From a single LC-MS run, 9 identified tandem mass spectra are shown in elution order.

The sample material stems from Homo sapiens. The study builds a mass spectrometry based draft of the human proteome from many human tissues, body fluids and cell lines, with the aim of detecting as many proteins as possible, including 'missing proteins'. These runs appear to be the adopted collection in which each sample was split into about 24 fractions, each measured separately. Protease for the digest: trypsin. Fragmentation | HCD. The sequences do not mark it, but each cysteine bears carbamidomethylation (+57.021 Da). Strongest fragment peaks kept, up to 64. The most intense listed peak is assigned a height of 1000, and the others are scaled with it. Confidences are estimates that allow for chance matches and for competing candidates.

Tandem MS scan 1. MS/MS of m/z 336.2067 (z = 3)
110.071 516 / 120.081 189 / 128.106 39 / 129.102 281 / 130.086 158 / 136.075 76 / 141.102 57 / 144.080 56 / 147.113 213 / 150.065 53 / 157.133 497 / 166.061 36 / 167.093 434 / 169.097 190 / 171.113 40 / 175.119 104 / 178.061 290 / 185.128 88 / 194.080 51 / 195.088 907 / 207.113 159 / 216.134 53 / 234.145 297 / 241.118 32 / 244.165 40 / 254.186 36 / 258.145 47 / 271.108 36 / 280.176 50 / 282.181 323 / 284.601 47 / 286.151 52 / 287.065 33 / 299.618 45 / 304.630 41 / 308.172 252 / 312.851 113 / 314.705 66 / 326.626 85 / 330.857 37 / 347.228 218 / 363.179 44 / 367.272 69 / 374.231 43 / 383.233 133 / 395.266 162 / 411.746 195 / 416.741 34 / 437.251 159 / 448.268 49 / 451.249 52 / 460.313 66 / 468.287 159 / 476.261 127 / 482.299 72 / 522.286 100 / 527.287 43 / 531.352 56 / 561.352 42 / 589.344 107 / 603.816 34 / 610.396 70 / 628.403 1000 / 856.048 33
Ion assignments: {"147.113": "y1 +K", "234.145": "y2 +S", "347.228": "y3 +L", "460.313": "y4 +I", "531.352": "y5 +A", "628.403": "y6 +P", "314.705": "y6^2", "383.233": "y7^2 +H", "411.746": "y8^2 +G", "468.287": "y9^2 +L", "185.128": "b2 +AL", "476.261": "b5 +GHP", "129.102": "y1-18", "130.086": "y1-17", "216.134": "y2-18", "610.396": "y6-18", "374.231": "y7-18^2", "157.133": "a2", "448.268": "a5", "141.102": "internal PA-28", "167.093": "internal GH-28", "169.097": "internal PA", "171.113": "internal LG", "195.088": "internal GH", "282.181": "internal PAI", "308.172": "internal LGH", "363.179": "internal GHPA", "395.266": "internal PAIL", "482.299": "internal PAILS", "110.071": "Imm-H"}
Proposed sequence: ALGHPAILSK
Estimated probability: 0.99
Explained intensity: 74% | Protein match: Ubiquitin carboxyl-terminal hydrolase 9Y (USP9Y, O00507) | Observed mass: 1005.598 Da | Order not fixed by the main ion series: none

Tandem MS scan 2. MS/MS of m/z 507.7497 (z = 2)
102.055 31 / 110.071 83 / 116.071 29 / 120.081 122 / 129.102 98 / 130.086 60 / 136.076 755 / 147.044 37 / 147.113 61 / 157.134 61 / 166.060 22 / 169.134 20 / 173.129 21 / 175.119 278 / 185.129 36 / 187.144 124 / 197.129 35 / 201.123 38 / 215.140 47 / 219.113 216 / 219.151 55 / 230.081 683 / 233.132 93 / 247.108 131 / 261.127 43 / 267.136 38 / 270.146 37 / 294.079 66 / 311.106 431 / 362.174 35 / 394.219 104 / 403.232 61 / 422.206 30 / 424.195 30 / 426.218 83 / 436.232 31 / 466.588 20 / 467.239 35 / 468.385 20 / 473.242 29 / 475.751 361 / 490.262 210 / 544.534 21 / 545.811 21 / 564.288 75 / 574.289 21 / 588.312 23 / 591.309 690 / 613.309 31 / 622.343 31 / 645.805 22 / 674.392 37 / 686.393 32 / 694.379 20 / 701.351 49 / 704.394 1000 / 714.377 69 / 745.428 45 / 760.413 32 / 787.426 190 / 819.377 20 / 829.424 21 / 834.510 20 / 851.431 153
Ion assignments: {"175.119": "y1 +R", "403.232": "y3 +LD", "490.262": "y4 +S", "591.309": "y5 +T", "704.394": "y6 +I", "851.431": "y7 +M[+15.9949]", "426.218": "y7^2", "311.106": "b2 +YM[+15.9949]", "424.195": "b3 +I", "574.289": "y5-17", "787.426": "y7-64", "394.219": "y7-64^2", "247.108": "b2-64", "475.751": "precursor-64^2", "173.129": "internal SL-28", "187.144": "internal IT-28", "197.129": "internal IT-18", "201.123": "internal SL", "215.140": "internal IT", "233.132": "internal M[+15.9949]I-28", "261.127": "internal M[+15.9949]I", "362.174": "internal M[+15.9949]IT", "136.076": "Imm-Y"}
Proposed sequence: YM[+15.9949]ITSLDR
Estimated probability: 0.99
Explained intensity: 66% | Protein match: Protein sidekick-2 (SDK2, Q58EX2) | Observed mass: 1013.485 Da | Order not fixed by the main ion series: L6-D7

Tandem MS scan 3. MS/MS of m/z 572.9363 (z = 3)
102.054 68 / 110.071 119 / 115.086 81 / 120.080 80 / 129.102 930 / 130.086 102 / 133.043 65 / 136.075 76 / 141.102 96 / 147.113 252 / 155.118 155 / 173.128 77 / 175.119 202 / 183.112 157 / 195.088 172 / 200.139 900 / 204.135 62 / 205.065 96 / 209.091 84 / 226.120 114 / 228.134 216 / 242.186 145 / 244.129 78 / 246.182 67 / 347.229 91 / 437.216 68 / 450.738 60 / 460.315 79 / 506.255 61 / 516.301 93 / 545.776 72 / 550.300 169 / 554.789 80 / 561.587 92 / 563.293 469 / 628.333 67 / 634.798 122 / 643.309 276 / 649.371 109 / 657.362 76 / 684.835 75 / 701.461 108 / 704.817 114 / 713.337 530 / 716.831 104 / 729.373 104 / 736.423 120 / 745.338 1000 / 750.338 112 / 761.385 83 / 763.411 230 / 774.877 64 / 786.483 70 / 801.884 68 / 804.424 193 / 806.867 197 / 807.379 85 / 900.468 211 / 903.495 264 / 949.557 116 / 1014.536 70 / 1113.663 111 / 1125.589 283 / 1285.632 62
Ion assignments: {"175.119": "y1 +R", "437.216": "y3 +FD", "550.300": "y4 +L", "649.371": "y5 +V", "763.411": "y6 +N", "900.468": "y7 +H", "450.738": "y7^2", "1125.589": "y9 +PQ", "563.293": "y9^2", "643.309": "y10^2 +C", "716.831": "y11^2 +M[+15.9949]", "745.338": "y12^2 +G", "801.884": "y13^2 +L", "228.134": "b2 +NL", "506.255": "y8-17^2", "554.789": "y9-17^2", "634.798": "y10-17^2", "713.337": "y12-64^2", "200.139": "a2", "205.065": "internal GM[+15.9949]", "226.120": "internal PQ", "110.071": "Imm-H", "120.080": "Imm-F", "133.043": "Imm-C(cam)"}
Proposed sequence: NLGM[+15.9949]CPQHNVLFDR
Estimated probability: 0.99
Explained intensity: 52% | Protein match: ATP-binding cassette sub-family A member 2 (ABCA2, Q9BZC7) | Observed mass: 1715.787 Da | Order not fixed by the main ion series: P6-Q7, F12-D13

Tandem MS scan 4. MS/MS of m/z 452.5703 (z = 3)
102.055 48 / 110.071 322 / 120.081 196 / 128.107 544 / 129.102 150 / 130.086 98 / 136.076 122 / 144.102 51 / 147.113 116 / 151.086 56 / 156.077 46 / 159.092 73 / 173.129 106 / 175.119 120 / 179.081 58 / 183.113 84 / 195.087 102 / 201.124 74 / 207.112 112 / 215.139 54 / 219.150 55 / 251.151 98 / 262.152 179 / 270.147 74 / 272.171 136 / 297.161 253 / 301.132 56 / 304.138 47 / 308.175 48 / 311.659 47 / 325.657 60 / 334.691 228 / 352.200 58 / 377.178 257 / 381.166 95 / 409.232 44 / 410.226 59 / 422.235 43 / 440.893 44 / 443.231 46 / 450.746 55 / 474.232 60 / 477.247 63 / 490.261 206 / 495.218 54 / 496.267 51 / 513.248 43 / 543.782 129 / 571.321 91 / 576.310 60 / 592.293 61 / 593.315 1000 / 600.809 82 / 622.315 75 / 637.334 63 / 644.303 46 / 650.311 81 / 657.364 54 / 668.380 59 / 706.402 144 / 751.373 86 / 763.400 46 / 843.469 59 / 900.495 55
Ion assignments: {"175.119": "y1 +R", "272.171": "y2 +P", "409.232": "y3 +H", "496.267": "y4 +S", "593.315": "y5 +P", "297.161": "y5^2", "706.402": "y6 +I", "843.469": "y7 +H", "422.235": "y7^2", "900.495": "y8 +G", "450.746": "y8^2", "543.782": "y9^2 +W", "600.809": "y10^2 +N", "270.147": "b2 +[+42.0106]-LN", "513.248": "b4 +WG", "650.311": "b5 +H", "325.657": "b5^2", "763.400": "b6 +I", "474.232": "b8^2 +PS", "592.293": "y10-17^2", "128.107": "a1", "622.315": "a5", "195.087": "internal GH", "251.151": "internal HI", "301.132": "internal NW", "308.175": "internal GHI", "381.166": "internal WGH", "110.071": "Imm-H", "159.092": "Imm-W"}
Proposed sequence: [+42.0106]-LNWGHIPSHPR
Estimated probability: 0.99
Explained intensity: 56% | Protein match: Basement membrane-specific heparan sulfate proteoglycan core protein (HSPG2, P98160) | Observed mass: 1354.689 Da | Order not fixed by the main ion series: none

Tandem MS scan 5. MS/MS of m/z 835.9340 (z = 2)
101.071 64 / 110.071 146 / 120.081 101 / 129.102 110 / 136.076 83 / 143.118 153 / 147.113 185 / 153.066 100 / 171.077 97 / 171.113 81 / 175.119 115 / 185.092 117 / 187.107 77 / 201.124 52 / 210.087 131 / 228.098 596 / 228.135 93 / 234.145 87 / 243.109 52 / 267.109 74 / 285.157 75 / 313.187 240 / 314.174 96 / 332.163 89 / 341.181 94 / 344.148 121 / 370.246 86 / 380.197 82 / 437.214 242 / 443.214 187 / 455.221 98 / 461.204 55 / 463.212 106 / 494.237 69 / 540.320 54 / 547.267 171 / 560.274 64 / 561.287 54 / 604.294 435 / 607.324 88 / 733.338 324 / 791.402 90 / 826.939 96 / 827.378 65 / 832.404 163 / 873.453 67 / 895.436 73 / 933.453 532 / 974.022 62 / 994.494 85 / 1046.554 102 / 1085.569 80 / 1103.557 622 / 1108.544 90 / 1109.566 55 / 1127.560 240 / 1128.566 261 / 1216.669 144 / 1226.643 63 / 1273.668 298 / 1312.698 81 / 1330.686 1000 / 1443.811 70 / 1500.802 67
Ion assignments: {"147.113": "y1 +K", "234.145": "y2 +S", "547.267": "y5 +PSE", "604.294": "y6 +G", "733.338": "y7 +E", "832.404": "y8 +V", "933.453": "y9 +T", "1103.557": "y11 +GI", "1273.668": "y13 +GL", "1330.686": "y14 +G", "1500.802": "y16 +GI", "171.077": "b2 +[+42.0106]-GA", "228.098": "b3 +G", "341.181": "b4 +I", "455.221": "b6 +GG", "129.102": "y1-18", "153.066": "b2-18", "210.087": "b3-18", "380.197": "b5-18", "437.214": "b6-18", "607.324": "b8-18", "313.187": "a4", "143.118": "internal GI-28", "171.113": "internal GI", "185.092": "internal PS", "201.124": "internal TV", "228.135": "internal GIG", "285.157": "internal GIGG"}
Proposed sequence: [+42.0106]-GAGIGGLGITVEGPSESK
Estimated probability: 0.99
Explained intensity: 65% | Protein match: Filamin-B (FLNB, O75369) | Observed mass: 1669.853 Da | Order not fixed by the main ion series: G1-A2, G8-I9, P14-E16

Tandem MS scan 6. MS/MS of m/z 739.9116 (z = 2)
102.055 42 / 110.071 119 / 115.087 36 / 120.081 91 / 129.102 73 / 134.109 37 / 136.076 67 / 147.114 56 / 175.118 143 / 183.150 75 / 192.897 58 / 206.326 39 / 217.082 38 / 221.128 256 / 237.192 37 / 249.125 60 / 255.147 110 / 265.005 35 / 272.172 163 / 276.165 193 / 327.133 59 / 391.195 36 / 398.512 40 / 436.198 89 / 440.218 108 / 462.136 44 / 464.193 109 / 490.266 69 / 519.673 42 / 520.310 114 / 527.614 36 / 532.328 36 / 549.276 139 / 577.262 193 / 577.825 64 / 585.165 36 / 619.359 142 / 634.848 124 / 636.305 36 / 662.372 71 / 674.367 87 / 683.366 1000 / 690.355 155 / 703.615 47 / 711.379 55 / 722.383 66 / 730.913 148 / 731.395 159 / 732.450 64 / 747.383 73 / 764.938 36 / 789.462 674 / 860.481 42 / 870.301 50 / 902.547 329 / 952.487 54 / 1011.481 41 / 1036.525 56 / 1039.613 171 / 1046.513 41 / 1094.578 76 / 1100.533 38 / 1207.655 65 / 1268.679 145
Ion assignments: {"175.118": "y1 +R", "272.172": "y2 +P", "532.328": "y4 +FI", "619.359": "y5 +S", "732.450": "y6 +I", "789.462": "y7 +G", "902.547": "y8 +I", "1039.613": "y9 +H", "520.310": "y9^2", "577.825": "y10^2 +N[+0.9840]", "1268.679": "y11 +N", "634.848": "y11^2", "683.366": "y12^2 +P", "440.218": "b4", "577.262": "b5 +H", "690.355": "b6 +I", "747.383": "b7 +G", "860.481": "b8 +I", "1094.578": "b10 +SF", "1207.655": "b11 +I", "255.147": "y2-17", "674.367": "y12-18^2", "183.150": "a2", "730.913": "precursor-18^2", "731.395": "precursor-17^2", "327.133": "internal PNN[+0.9840]", "464.193": "internal PNN[+0.9840]H", "110.071": "Imm-H", "120.081": "Imm-F"}
Proposed sequence: LPNN[+0.9840]HIGISFIPR
Estimated probability: 0.90
Alternative assignments: LPN[+0.9840]NHIGISFIPR - 0.05
The fragments leave the site open.
Explained intensity: 69% | Protein match: Filamin-B (FLNB, O75369) | Observed mass: 1477.809 Da | Order not fixed by the main ion series: none

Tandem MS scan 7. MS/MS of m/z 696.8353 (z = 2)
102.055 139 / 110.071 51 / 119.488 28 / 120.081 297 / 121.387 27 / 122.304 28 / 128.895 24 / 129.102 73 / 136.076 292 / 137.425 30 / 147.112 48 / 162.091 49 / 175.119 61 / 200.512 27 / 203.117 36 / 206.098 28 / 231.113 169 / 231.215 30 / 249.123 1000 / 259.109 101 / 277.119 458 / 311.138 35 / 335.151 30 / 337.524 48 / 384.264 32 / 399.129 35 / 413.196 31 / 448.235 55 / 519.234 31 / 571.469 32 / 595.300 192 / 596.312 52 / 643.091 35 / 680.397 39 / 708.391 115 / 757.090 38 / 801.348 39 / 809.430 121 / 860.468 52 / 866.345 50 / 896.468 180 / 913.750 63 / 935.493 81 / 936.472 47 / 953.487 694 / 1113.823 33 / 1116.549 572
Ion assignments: {"175.119": "y1 +R", "335.151": "y2 +C", "448.235": "y3 +L", "595.300": "y4 +F", "708.391": "y5 +L", "809.430": "y6 +T", "896.468": "y7 +S", "953.487": "y8 +G", "1116.549": "y9 +Y", "277.119": "b2 +[+42.0106]-SF", "936.472": "y8-17", "259.109": "b2-18", "102.055": "a1", "249.123": "a2", "311.138": "internal FY", "120.081": "Imm-F", "136.076": "Imm-Y"}
Proposed sequence: [+42.0106]-SFYGSTLFLCR
Estimated probability: 0.99
Explained intensity: 77% | Protein match: Fatty acid synthase (FASN, P49327) | Observed mass: 1391.656 Da | Order not fixed by the main ion series: S1-F2

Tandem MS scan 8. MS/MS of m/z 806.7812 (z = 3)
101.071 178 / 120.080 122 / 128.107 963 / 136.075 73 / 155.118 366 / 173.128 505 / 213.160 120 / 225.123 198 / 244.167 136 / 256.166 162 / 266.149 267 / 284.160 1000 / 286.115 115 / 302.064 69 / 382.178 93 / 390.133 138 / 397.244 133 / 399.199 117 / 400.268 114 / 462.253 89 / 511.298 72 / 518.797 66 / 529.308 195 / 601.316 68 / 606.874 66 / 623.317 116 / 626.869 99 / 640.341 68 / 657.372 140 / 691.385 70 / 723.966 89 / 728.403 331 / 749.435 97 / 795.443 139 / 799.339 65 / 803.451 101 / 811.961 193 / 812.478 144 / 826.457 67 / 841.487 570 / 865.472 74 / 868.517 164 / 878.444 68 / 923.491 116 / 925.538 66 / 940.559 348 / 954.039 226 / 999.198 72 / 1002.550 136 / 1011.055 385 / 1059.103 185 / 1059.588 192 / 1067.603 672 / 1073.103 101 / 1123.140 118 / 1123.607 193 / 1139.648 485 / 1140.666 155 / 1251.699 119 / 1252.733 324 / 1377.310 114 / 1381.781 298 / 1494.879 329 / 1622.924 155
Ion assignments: {"244.167": "y2 +PK", "400.268": "y3 +R", "529.308": "y4 +E", "657.372": "y5 +Q", "728.403": "y6 +A", "841.487": "y7 +L", "940.559": "y8 +V", "1139.648": "y10 +AQ", "1252.733": "y11 +L", "626.869": "y11^2", "1381.781": "y12 +E", "691.385": "y12^2", "1494.879": "y13 +L", "1622.924": "y14 +Q", "811.961": "y14^2", "868.517": "y15^2 +L", "925.538": "y16^2 +N", "954.039": "y17^2 +G", "1011.055": "y18^2 +N", "1067.603": "y19^2 +L", "511.298": "y4-18", "640.341": "y5-17", "803.451": "y14-17^2", "1002.550": "y18-17^2", "1059.103": "y19-17^2", "1123.140": "y20-17^2", "213.160": "internal VL", "286.115": "internal NGN", "399.199": "internal LNGN", "101.071": "Imm-Q"}
Proposed sequence: [+43.0058]-LQLNGNLQLELAQVLAQERPK
Estimated probability: 0.90
Explained intensity: 51% | Protein match: Fatty acid synthase (FASN, P49327) | Observed mass: 2417.322 Da | Order not fixed by the main ion series: L1-Q2, A12-Q13, P20-K21

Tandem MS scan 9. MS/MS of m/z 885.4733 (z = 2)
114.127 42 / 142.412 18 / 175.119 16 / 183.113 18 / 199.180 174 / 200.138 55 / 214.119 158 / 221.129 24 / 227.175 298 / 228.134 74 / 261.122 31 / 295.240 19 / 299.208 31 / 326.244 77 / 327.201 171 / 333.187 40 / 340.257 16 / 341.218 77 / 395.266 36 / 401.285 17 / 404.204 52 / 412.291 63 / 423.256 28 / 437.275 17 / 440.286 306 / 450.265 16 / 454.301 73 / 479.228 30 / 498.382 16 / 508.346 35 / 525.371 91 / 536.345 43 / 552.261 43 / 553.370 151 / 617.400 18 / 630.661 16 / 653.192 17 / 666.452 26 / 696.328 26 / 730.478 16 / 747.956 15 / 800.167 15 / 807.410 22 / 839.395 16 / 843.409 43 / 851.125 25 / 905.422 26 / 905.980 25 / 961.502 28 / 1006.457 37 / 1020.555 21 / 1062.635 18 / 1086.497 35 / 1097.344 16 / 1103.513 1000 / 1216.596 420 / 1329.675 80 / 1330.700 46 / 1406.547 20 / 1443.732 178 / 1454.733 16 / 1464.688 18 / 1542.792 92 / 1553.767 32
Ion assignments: {"175.119": "y1 +R", "333.187": "y3 +GT", "696.328": "y6 +AYE", "1006.457": "y8 +YF", "1103.513": "y9 +P", "552.261": "y9^2", "1216.596": "y10 +L", "1329.675": "y11 +I", "1443.732": "y12 +N", "1542.792": "y13 +V", "227.175": "b2 +IL", "326.244": "b3 +V", "440.286": "b4 +N", "553.370": "b5 +I", "666.452": "b6 +L", "1086.497": "y9-17", "423.256": "b4-17", "536.345": "b5-17", "199.180": "a2", "412.291": "a4", "525.371": "a5", "200.138": "internal NI-28", "214.119": "internal VN", "228.134": "internal NI", "261.122": "internal PY", "327.201": "internal LVN", "341.218": "internal NIL", "479.228": "internal PYFA"}
Proposed sequence: ILVNILPYFAYEGTR via the M+1 peak
Estimated probability: 0.90
Explained intensity: 81% | Protein match: Serine-protein kinase ATM (ATM, Q13315) | Observed mass: 1768.932 Da (M+1 peak) | Order not fixed by the main ion series: Y8-F9, A10-E12, G13-T14